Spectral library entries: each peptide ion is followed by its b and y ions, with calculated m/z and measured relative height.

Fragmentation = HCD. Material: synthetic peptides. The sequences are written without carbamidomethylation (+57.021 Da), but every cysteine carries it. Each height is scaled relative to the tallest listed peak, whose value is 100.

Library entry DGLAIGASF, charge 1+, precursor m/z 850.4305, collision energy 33
- 166.0863 <5> = y_1
- 173.0557 <3> = b_2
- 253.1183 <20> = y_2
- 286.1397 <100> = b_3
- 324.1554 <4> = y_3
- 357.1768 <99> = b_4
- 381.1768 <4> = y_4
- 470.2609 <8> = b_5
- 494.2609 <10> = y_5
- 527.2824 <5> = b_6
- 565.2980 <2> = y_6
- 598.3195 <5> = b_7

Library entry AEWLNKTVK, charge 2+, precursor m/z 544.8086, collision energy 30
- 147.1128 <21> = y_1
- 201.0870 <43> = b_2
- 246.1812 <6> = y_2
- 347.2289 <20> = y_3
- 387.1663 <22> = b_3
- 444.7687 <42> = y_7(2+)
- 509.2900 <3> = y_8(2+)
- 589.3668 <67> = y_5
- 702.4509 <66> = y_6
- 888.5302 <100> = y_7
- 942.5043 <2> = b_8
- 1017.5728 <4> = y_8

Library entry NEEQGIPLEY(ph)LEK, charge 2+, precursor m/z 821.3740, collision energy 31
- 147.1128 <3> = y_1
- 244.0928 <22> = b_2
- 373.1354 <11> = b_3
- 486.2279 <3> = y_7(2+)
- 501.1940 <2> = b_4
- 558.2155 <10> = b_5
- 632.2691 <7> = y_4
- 671.2995 <3> = b_6
- 761.3117 <3> = y_5
- 874.3958 <2> = y_6
- 971.4485 <100> = y_7
- 1084.5326 <3> = y_8
- 1141.5541 <20> = y_9

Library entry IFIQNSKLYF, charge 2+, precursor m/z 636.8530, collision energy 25
- 166.0863 <34> = y_1
- 261.1598 <100> = b_2
- 329.1496 <35> = y_2
- 374.2438 <14> = b_3
- 416.2398 <3> = b_7(2+)
- 442.2336 <3> = y_3
- 450.2347 <6> = y_7(2+)
- 472.7818 <9> = b_8(2+)
- 502.3024 <5> = b_4
- 506.7767 <32> = y_8(2+)
- 554.3135 <11> = b_9(2+)
- 570.3286 <6> = y_4
- 580.3110 <10> = y_9(2+)
- 616.3453 <4> = b_5
- 657.3607 <13> = y_5
- 703.3774 <3> = b_6
- 771.4036 <41> = y_6
- 831.4723 <19> = b_7
- 899.4622 <46> = y_7
- 944.5564 <62> = b_8
- 1012.5462 <73> = y_8
- 1107.6198 <24> = b_9
- 1159.6146 <16> = y_9

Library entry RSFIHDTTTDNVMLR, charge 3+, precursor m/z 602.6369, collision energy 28
- 175.1190 <15> = y_1
- 288.2030 <4> = y_2
- 321.1795 <46> = b_5(2+)
- 378.6930 <100> = b_6(2+)
- 391.2088 <7> = b_3
- 419.2435 <17> = y_3
- 429.2169 <54> = b_7(2+)
- 479.7407 <13> = b_8(2+)
- 504.2929 <61> = b_4
- 518.3119 <9> = y_4
- 530.2645 <4> = b_9(2+)
- 587.7780 <20> = b_10(2+)
- 632.3549 <33> = y_5
- 641.3518 <22> = b_5
- 644.7994 <26> = b_11(2+)
- 651.8090 <11> = y_11(2+)
- 694.3337 <13> = b_12(2+)
- 708.3510 <2> = y_12(2+)
- 747.3818 <33> = y_6
- 756.3787 <11> = b_6
- 759.8539 <4> = b_13(2+)
- 848.4294 <52> = y_7
- 949.4772 <39> = y_8
- 958.4741 <4> = b_8
- 1050.5248 <30> = y_9
- 1165.5518 <22> = y_10

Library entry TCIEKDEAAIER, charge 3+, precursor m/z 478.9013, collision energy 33
- 175.1190 <39> = y_1
- 209.1264 <6> = y_3(2+)
- 244.6450 <4> = y_4(2+)
- 262.0856 <67> = b_2
- 304.1616 <44> = y_2
- 374.1707 <7> = b_6(2+)
- 375.1697 <8> = b_3
- 417.2456 <68> = y_3
- 438.6920 <3> = b_7(2+)
- 466.2458 <60> = y_8(2+)
- 474.2106 <4> = b_8(2+)
- 488.2827 <100> = y_4
- 504.2122 <5> = b_4
- 530.7671 <28> = y_9(2+)
- 559.3198 <68> = y_5
- 587.3091 <49> = y_10(2+)
- 632.3073 <2> = b_5
- 667.3245 <38> = y_11(2+)
- 688.3624 <37> = y_6
- 747.3342 <5> = b_6
- 803.3893 <75> = y_7
- 876.3768 <5> = b_7
- 931.4843 <34> = y_8
- 947.4139 <3> = b_8
- 1018.4510 <1> = b_9
- 1060.5270 <17> = y_9

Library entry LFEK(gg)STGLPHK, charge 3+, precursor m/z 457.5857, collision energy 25
- 147.1128 <7> = y_1
- 191.1159 <3> = y_3(2+)
- 261.1598 <23> = b_2
- 276.1686 <3> = y_5(2+)
- 284.1717 <6> = y_2
- 316.6738 <3> = b_4(2+)
- 326.6925 <4> = y_6(2+)
- 360.1898 <1> = b_5(2+)
- 370.2085 <3> = y_7(2+)
- 381.2245 <53> = y_3
- 390.2024 <4> = b_3
- 410.7136 <2> = b_6(2+)
- 491.2774 <19> = y_8(2+)
- 494.3085 <4> = y_4
- 551.3300 <34> = y_5
- 555.7988 <63> = y_9(2+)
- 612.8222 <2> = b_10(2+)
- 629.3329 <100> = y_10(2+)
- 632.3402 <3> = b_4
- 652.3777 <14> = y_6
- 719.3723 <2> = b_5
- 739.4097 <18> = y_7
- 877.4414 <8> = b_7
- 981.5476 <2> = y_8

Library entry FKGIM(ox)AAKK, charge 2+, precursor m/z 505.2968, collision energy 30
- 147.1128 <18> = y_1
- 275.2078 <7> = y_2
- 276.1707 <29> = b_2
- 333.1921 <3> = b_3
- 346.2449 <2> = y_3
- 367.7151 <2> = y_7(2+)
- 417.2820 <4> = y_4
- 431.7626 <42> = y_8(2+)
- 446.2762 <2> = b_4
- 564.3174 <8> = y_5
- 593.3116 <1> = b_5
- 664.3487 <2> = b_6
- 677.4014 <4> = y_6
- 734.4229 <100> = y_7
- 862.5179 <4> = y_8
- 863.4808 <8> = b_8

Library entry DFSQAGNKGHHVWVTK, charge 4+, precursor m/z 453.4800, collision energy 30
- 147.1128 <17> = y_1
- 248.1605 <15> = y_2
- 263.1026 <15> = b_2
- 347.2289 <5> = y_3
- 385.2214 <18> = y_6(2+)
- 402.5561 <1> = y_10(3+)
- 421.5633 <5> = y_11(3+)
- 445.2423 <23> = y_12(3+)
- 453.7509 <12> = y_7(2+)
- 482.2616 <53> = y_8(2+)
- 487.9285 <9> = y_13(3+)
- 516.9392 <100> = y_14(3+)
- 533.3082 <16> = y_4
- 546.3091 <4> = y_9(2+)
- 565.9620 <5> = y_15(3+)
- 603.3306 <4> = y_10(2+)
- 631.8412 <25> = y_11(2+)
- 667.3598 <77> = y_12(2+)
- 731.3891 <2> = y_13(2+)
- 769.4355 <5> = y_6
- 906.4944 <1> = y_7
- 963.5159 <3> = y_8

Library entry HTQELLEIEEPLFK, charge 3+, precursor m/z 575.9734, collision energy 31
- 147.1128 <9> = y_1
- 239.1139 <7> = b_2
- 248.6112 <6> = b_4(2+)
- 252.6627 <3> = y_4(2+)
- 294.1812 <20> = y_2
- 305.1532 <11> = b_5(2+)
- 361.6952 <4> = b_6(2+)
- 367.1725 <6> = b_3
- 407.2653 <3> = y_3
- 426.2165 <4> = b_7(2+)
- 438.2473 <6> = y_7(2+)
- 482.7585 <2> = b_8(2+)
- 496.2150 <64> = b_4
- 504.3181 <66> = y_4
- 609.2991 <100> = b_5
- 633.3607 <25> = y_5
- 722.3832 <50> = b_6
- 744.4033 <13> = y_12(2+)
- 762.4033 <68> = y_6
- 851.4258 <63> = b_7
- 875.4873 <51> = y_7
- 964.5098 <5> = b_8
- 1004.5299 <39> = y_8
- 1093.5524 <1> = b_9
- 1117.6140 <5> = y_9
- 1222.5950 <1> = b_10